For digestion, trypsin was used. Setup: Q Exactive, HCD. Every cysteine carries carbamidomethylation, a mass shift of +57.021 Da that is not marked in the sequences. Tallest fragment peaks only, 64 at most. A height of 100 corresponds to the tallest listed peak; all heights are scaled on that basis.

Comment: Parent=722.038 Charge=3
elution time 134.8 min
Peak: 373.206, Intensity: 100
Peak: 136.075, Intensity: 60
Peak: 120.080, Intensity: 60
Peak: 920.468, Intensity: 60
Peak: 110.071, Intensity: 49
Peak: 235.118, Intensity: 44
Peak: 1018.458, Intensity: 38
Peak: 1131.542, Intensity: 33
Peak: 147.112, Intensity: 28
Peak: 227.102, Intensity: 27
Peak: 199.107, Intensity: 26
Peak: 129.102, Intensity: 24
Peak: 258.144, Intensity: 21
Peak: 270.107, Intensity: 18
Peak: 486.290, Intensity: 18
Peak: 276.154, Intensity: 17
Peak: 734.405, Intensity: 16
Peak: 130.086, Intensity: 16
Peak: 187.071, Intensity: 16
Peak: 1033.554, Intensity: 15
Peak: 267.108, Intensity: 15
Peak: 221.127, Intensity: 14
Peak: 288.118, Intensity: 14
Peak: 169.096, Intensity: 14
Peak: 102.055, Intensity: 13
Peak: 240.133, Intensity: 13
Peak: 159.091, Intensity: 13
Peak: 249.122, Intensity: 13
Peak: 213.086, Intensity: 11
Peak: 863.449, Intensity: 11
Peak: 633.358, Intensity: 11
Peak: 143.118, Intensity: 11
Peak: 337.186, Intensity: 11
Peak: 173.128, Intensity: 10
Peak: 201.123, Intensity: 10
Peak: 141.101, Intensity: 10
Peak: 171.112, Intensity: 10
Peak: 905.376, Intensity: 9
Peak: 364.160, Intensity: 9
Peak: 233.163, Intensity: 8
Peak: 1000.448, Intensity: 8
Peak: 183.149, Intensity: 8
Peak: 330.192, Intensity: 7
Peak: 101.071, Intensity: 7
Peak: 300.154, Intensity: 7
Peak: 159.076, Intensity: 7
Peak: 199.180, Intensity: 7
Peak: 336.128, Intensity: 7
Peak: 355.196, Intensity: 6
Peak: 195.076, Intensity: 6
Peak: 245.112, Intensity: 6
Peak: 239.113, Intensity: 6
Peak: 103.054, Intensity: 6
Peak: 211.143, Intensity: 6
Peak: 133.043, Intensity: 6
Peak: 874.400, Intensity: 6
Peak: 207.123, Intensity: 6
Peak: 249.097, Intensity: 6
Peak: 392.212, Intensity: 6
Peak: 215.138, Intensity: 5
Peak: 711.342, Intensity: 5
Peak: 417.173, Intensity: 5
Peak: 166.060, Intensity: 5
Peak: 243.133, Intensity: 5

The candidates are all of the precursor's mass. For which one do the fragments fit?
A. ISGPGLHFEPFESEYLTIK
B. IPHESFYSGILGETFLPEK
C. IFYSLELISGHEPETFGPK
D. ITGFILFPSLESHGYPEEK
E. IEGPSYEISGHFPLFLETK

B, i.e. IPHESFYSGILGETFLPEK.

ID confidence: secure
Explained peaks: 373.206 is y3, 136.075 is imm Y, 120.080 is imm F, 920.468 is y8, 110.071 is imm H, 235.118 is int(PH), 1018.458 is b9, 1131.542 is b10, 147.112 is y1, 227.102 is int(PE), 199.107 is int(PE-CO), 129.102 is y1-H2O, 258.144 is y2-H2O, 270.107 is int(GET-H2O), 486.290 is y4, 276.154 is y2, 734.405 is y6, 130.086 is y1-NH3, 187.071 is int(GE), 1033.554 is y9, 267.108 is int(HE), 221.127 is int(TF-CO), 288.118 is int(GET), 102.055 is imm E, 249.122 is int(TF), 863.449 is y7, 633.358 is y5, 143.118 is int(GI-CO), 171.112 is int(GI), 364.160 is int(PHE), 1000.448 is b9-H2O, 183.149 is a2, 330.192 is b3-H2O, 300.154 is int(LGE), 159.076 is int(GE-CO), 355.196 is y3-H2O, 239.113 is int(HE-CO), 211.143 is b2, 874.400 is b7, 207.123 is int(PH-CO), 249.097 is int(HE-H2O), 711.342 is b6